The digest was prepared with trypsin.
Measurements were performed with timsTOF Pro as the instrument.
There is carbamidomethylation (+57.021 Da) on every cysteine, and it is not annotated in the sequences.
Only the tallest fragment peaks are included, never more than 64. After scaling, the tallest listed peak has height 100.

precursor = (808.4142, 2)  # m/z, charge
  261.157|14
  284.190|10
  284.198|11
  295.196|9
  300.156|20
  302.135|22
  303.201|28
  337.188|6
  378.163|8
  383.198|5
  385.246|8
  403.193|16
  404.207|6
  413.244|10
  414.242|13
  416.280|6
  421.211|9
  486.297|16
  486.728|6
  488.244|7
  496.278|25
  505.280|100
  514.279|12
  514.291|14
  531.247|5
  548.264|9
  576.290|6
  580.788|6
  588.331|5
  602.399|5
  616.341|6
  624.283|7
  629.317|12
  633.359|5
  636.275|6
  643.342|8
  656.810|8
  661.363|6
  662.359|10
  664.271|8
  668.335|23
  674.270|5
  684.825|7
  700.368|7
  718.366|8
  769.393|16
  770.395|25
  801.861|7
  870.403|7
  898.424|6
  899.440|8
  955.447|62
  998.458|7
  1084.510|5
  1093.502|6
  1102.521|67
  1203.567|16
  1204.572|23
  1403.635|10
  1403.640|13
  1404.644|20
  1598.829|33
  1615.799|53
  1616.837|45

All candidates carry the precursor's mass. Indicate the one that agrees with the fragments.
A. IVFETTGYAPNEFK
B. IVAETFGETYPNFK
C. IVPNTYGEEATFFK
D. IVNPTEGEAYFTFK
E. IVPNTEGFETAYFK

B, which is IVAETFGETYPNFK. Looking at matched b and y ions, we get 1 for A, 13 for B, 1 for C, 1 for D and 2 for E.

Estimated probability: 90%
Interpreted peaks:
- 284.198: b3
- 300.156: int VAE
- 302.135: int AET
- 378.163: int ETF
- 385.246: a4
- 413.244: b4
- 488.244: y4-NH3
- 496.278: b5-H2O
- 505.280: y4
- 514.291: b5
- 633.359: a6
- 643.342: b6-H2O
- 661.363: b6
- 668.335: y5
- 700.368: b7-H2O
- 718.366: b7
- 769.393: y6
- 898.424: y7
- 955.447: y8
- 1084.510: y9-H2O
- 1093.502: b10-H2O
- 1102.521: y9
- 1203.567: y10
- 1204.572: y10 iso1
- 1403.640: y12
- 1404.644: y12 iso1
- 1615.799: p